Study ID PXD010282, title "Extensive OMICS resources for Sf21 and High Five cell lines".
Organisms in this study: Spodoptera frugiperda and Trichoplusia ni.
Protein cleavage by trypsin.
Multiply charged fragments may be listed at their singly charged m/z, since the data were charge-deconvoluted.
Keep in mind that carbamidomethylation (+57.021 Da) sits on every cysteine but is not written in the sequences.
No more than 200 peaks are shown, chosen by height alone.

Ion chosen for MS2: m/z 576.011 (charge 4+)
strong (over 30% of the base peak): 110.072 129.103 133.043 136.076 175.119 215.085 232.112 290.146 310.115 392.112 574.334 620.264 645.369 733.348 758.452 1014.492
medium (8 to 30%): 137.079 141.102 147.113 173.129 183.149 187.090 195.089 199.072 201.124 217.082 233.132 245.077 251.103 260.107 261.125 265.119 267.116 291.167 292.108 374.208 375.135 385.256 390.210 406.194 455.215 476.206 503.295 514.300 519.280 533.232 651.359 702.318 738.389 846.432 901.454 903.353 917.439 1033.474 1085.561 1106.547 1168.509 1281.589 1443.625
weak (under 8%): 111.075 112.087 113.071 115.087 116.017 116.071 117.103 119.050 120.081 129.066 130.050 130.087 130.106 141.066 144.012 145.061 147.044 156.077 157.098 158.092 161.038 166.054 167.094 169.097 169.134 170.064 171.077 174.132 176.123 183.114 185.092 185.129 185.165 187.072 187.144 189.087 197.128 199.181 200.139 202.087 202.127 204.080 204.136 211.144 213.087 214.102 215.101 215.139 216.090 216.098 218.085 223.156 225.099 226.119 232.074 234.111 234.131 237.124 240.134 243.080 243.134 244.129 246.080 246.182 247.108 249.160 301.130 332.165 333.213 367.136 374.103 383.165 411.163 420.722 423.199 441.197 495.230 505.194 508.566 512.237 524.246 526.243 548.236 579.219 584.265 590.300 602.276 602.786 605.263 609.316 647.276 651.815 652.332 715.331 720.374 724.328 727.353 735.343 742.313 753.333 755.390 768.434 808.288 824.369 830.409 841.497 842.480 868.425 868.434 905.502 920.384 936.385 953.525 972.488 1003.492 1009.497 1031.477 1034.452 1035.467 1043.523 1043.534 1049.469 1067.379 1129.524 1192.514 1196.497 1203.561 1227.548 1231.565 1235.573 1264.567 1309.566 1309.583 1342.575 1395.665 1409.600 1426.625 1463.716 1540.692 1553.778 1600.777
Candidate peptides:
1) CVDYYHGGDKPYLISGADDR - 99%
Modifications: only the fixed ones; Chemical formula: C100H145N27O34S; Monoisotopic mass: 2300.0168 Da; Intensity explained: 33%; Cleavages seen: 13 of 19; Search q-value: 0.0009; Measured neutral mass: 2300.015 Da; Cleavage: one end was not made by the enzyme
Annotated peaks: a2+ (232.112) | imm(Y) (136.076) | y6+ (620.264) | imm(H) (110.072) | y2+ (290.146) | y1+ (175.119) | y7+ (733.348) | a1+ (133.043) | y5+ (533.232) | y8+ (846.432) | b2+ (260.107) | y4+ (476.206) | y10+ (1106.547) | b3+ (375.135) | internal PYL (374.208) | imm(Y) M+1 (137.079) | y1-NH3+ (158.092) | internal HGGD (367.136) | y9+ (1009.497) | internal DYYH (579.219) | y14+ (1463.716) | y15+ (1600.777) | imm(H) M+1 (111.075) | y7-H2O+ (715.331) | y1+ M+1 (176.123) | imm(R-NH3) (112.087) | y11-NH3++ (609.316) | internal SGA (216.098)